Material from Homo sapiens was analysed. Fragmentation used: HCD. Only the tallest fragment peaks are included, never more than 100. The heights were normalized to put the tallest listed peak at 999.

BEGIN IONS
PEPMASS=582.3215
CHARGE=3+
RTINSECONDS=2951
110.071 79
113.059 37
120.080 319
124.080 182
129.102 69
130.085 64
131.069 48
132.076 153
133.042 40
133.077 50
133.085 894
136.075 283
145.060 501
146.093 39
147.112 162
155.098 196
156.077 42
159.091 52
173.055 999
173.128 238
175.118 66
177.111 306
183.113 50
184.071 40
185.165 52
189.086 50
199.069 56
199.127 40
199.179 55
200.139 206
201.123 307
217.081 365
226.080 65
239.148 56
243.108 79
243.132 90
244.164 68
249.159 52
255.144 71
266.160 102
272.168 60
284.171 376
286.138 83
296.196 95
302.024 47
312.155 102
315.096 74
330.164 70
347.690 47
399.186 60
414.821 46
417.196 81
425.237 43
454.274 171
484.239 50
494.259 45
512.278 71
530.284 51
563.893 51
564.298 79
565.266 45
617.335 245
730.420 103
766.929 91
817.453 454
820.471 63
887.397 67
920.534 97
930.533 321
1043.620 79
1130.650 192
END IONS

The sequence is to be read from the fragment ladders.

Precursor: m/z 582.3215; charge: 3+; neutral mass: 1743.943 Da.

y-ion ladder, read starting at the C-terminus, from H2O plus a proton (19.018):
y1 147.112: +128.094 = K
y2 284.171: +137.059 = H
y4 454.274: +170.103 = a gap consistent with A + V, or G + L/I
y5 617.335: +163.061 = Y
y6 730.420: +113.085 = L/I
y7 817.453: +87.033 = S
y8 930.533: +113.080 = L/I
y9 1043.620: +113.087 = L/I
y10 1130.650: +87.030 = S
Delta mass, final y ion to intact peptide (MH+): 614.30 = a gap, left open

With a proton (1.007) as the starting point, the b ladder from the N-terminus reads:
b ion 173.055: +172.048 = a gap consistent with D + G
b ion 286.138: +113.083 = L/I

Between the cleavages of b 286.138 and y 1130.650, by the precursor mass: 329.17 = a gap, left open

So far the sequence reads [172.048]L[329.17]SLLSLY[170.103]HK, with masses in place of the unread parts. Any L could be I.

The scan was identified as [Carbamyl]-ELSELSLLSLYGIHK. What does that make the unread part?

[Carbamyl]-E weighs 172.048, for the gap of 172.048.
SEL weighs 329.159, for the gap of 329.17.
GI weighs 170.106, for the gap of 170.103.
The peptide's calculated mass is 1743.941 Da.

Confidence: 0.99
Fragment matches: imm H 110.071, y1-H2O 129.102, y1-NH3 130.085, imm Y 136.075, a1 145.060, y1 147.112, b1 173.055, internal LS-CO 173.128, internal LS-H2O 183.113, internal SE-CO 189.086, internal SE-H2O 199.069, y3++ 199.127, internal LS 201.123, internal SE 217.081, internal EL 243.132, y2-H2O 266.160, y2 284.171, b2 286.138, internal LSE-H2O 312.155, internal LSE 330.164, internal SELS 417.196, y4 454.274, y5 617.335, y6 730.420, y7 817.453, y8 930.533, y9 1043.620, y10 1130.650